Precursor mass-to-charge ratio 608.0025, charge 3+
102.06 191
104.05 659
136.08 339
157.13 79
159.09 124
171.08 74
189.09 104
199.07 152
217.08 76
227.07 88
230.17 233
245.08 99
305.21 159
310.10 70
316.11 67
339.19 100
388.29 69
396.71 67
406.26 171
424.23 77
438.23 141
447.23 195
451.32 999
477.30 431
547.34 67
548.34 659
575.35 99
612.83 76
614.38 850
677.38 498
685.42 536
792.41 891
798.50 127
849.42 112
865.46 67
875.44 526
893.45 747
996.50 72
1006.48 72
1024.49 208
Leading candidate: (tmtpro)-TAAEDTMLAYK(tmtpro)
Confidence: 50%
Also possible: (tmtpro)-TAAEDTMIAYK(tmtpro), 50%
Leucine and isoleucine cannot be told apart here.
Observed mass: 1820.986 Da
Marked peaks (first sequence):
y1 451.32
b5 792.41
y2 614.38
b6 893.45
imm(M) 104.05
b3 548.34
y3 685.42
b6-H2O 875.44
b4 677.38
b2 477.30
imm(Y) 136.08
b7 1024.49
imm(E) 102.06
b1 406.26
intact tag 305.21
int(DT-H2O) 199.07
y4 798.50
int(DT-CO) 189.09
int(ED) 245.08
int(ED-H2O) 227.07
int(DT) 217.08
b7-H2O 1006.48
a7 996.50
int(AED) 316.11
a6 865.46

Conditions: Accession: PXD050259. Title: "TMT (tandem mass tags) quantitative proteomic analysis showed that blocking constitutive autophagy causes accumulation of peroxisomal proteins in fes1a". Taxon: Arabidopsis thaliana. Conditions of this sample: material: seedlings; medium: MS solid medium. The sample was digested using trypsin. The fragmentation method was HCD, and the measurements were made on Q Exactive HF.